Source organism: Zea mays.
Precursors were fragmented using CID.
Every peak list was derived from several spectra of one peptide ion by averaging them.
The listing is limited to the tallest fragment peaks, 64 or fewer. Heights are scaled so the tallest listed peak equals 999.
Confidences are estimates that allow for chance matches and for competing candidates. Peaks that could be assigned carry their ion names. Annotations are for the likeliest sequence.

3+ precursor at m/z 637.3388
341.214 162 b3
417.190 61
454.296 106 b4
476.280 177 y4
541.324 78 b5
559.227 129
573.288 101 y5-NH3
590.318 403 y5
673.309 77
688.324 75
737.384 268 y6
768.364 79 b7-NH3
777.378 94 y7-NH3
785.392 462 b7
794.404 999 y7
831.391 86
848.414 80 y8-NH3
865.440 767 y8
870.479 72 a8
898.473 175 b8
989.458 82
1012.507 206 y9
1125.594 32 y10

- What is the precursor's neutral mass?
  Taking the proton mass 1.00728 off the m/z and then multiplying by 3 gives 1908.995 Da.

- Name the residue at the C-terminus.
  Arginine, symbol R.

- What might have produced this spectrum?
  {"IINLSEDIFAGFNSTLR": "99%"}

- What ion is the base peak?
  m/z 794.404 corresponds to y7, i.e. the last 7 residues (GFNSTLR), charge 1+.

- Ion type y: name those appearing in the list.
  y4, y5, y6, y7, y8, y9 and y10.